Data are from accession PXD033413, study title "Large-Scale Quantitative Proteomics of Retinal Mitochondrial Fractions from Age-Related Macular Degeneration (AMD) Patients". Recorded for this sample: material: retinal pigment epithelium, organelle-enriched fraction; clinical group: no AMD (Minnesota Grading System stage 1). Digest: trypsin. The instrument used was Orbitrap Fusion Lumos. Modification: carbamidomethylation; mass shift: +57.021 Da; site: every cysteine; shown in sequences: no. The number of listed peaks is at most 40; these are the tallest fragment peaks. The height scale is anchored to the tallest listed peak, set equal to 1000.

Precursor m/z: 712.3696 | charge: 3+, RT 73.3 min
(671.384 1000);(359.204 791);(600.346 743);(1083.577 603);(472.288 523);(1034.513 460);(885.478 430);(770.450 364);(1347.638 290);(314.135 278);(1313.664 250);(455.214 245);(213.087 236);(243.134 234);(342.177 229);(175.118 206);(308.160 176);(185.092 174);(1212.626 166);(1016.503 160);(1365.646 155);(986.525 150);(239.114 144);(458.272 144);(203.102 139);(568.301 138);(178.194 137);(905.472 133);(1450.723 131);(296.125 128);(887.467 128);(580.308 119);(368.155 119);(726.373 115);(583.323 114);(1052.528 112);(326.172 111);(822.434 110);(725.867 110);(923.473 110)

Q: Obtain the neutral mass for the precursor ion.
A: Computed: 2134.087 Da. Method: (m/z − 1.00728) × 3.

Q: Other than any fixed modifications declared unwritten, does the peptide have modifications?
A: Nope.

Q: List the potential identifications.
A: ETIELVHTEPTDVAQLPSR
Conf.: 99%

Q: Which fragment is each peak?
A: 175.118: y1; 185.092: int PS; 203.102: a2; 213.087: b2-H2O; 239.114: int HT; 243.134: int IE; 296.125: int PTD-H2O; 314.135: int PTD; 326.172: b3-H2O; 342.177: y3-NH3; 359.204: y3; 368.155: int HTE; 455.214: b4-H2O; 472.288: y4; 568.301: b5-H2O; 583.323: y5-NH3; 600.346: y5; 671.384: y6; 725.867: y13++; 726.373: y13++ 13C; 770.450: y7; 822.434: b7; 885.478: y8; 887.467: y16-H2O++; 905.472: b8-H2O; 923.473: b8; 986.525: y9; 1034.513: b9-H2O; 1052.528: b9; 1083.577: y10; 1212.626: y11; 1313.664: y12; 1347.638: b12-H2O; 1365.646: b12; 1450.723: y13

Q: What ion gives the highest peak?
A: The peak at m/z 671.384 is y6: the last 6 residues (AQLPSR), charge 1+.